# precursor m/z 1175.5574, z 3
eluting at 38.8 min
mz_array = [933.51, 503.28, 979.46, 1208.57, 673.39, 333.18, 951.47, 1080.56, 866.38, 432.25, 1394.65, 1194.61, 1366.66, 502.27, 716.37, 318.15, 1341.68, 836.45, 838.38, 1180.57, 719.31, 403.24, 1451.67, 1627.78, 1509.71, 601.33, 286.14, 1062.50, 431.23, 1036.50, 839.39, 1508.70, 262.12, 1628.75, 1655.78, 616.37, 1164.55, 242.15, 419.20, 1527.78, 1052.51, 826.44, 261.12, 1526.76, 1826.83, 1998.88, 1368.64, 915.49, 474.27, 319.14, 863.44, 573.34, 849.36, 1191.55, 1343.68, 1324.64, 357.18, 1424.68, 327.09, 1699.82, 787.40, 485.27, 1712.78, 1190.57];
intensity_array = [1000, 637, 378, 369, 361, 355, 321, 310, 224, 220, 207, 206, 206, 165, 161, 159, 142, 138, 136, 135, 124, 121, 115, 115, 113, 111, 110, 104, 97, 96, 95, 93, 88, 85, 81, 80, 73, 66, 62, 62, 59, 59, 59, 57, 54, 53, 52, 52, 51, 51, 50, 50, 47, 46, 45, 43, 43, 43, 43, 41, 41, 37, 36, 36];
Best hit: FDREGNFITQWGGFGNGDGQFNFPYGIAVDAK - strong, 90%
PTMs: none; Precursor error: +8.0 ppm; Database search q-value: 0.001; Protein match: Putative NHL repeat protein (NITMOv2_1342, A0A0K2G9Z7); Taxon: Nitrospira moscoviensis; Stretches of unproven order: F1-R3, E4-N6, T9-Q10, G17-D18, G19-Q20, N22-F23, D30-K32
Marked peaks: y3 at 333.18; y4 at 432.25; y5 at 503.28; y6 at 616.37; y7 at 673.39; y8 at 836.45; y9 at 933.51; y11 at 1194.61; y12 at 1341.68; y14 at 1526.76; b3 at 419.20; b6 at 719.31; b7 at 866.38; b8 at 979.46; b10 at 1208.57; b11 at 1394.65; b12 at 1451.67; b13 at 1508.70; b14 at 1655.78; b15 at 1712.78; b16 at 1826.83; b18 at 1998.88; y5-H2O at 485.27; y9-H2O at 915.49; b7-NH3 at 849.36; b9-H2O at 1062.50; b10-H2O at 1190.57; b10-NH3 at 1191.55; a8 at 951.47; a10 at 1180.57; a11 at 1366.66; a14 at 1627.78; int(GIA) at 242.15; int(PY) at 261.12; int(NF) at 262.12; int(AVD) at 286.14; int(PYG) at 318.15; int(AVDA) at 357.18; int(PYGI) at 431.23; int(PYGIA) at 502.27; int(PYGIAV) at 601.33; b13 isotope at 1509.71; y14 isotope at 1527.78

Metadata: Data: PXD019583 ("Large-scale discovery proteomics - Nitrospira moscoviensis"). organism=Nitrospira moscoviensis. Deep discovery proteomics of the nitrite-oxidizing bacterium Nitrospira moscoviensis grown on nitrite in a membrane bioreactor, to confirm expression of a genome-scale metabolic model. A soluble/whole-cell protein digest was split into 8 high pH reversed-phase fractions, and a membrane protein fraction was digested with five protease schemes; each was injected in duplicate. Conditions of this sample: strain: M-1; genome: NZ_CP011801.1; material: cells; medium: NOB mineral salts medium with nitrite; setting: membrane bioreactor, steady state; extract: membrane protein fraction (DDM solubilised). Digestion enzyme: trypsin. Data acquired on Q Exactive.